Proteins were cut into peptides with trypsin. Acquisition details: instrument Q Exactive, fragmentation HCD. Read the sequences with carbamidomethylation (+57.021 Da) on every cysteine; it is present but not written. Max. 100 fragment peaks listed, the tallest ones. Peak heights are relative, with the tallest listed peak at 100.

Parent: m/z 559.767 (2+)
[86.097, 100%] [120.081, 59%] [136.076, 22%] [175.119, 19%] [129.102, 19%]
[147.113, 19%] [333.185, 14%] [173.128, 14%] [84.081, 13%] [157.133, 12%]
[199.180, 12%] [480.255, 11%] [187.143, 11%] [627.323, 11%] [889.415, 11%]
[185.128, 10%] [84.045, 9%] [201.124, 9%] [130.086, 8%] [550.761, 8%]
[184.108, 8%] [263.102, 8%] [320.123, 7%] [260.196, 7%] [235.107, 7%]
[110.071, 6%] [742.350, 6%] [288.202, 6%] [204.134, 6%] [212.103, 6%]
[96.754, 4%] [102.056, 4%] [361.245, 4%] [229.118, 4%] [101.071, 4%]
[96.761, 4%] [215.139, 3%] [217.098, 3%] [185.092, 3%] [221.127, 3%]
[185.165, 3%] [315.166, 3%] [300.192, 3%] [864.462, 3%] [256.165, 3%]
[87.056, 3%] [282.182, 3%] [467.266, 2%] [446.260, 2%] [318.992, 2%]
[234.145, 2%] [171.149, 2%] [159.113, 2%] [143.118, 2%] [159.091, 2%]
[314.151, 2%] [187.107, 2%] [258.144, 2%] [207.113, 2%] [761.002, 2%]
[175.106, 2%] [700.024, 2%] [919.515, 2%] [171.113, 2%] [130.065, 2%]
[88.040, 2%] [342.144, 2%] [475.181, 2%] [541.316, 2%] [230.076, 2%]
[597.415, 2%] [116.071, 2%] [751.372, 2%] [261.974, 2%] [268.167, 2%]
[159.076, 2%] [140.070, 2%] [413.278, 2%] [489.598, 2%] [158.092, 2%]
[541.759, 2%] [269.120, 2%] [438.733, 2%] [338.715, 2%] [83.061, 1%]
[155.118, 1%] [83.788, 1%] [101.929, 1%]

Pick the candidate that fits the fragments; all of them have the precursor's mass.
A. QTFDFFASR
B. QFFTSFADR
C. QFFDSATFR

Option A, QTFDFFASR. Matches (b and y ions) = 6 for A, 1 for B and 1 for C.

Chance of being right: 99%
Ion assignments:
y1	175.12
y3	333.19
y4	480.26
y5	627.32
y6	742.35
y7	889.42
y1-NH3	158.09
b2-H2O	212.10
b4-NH3	475.18
a1	101.07
precursor-H2O++	550.76
imm. Q-NH3	84.05
imm. D	88.04
imm. F	120.08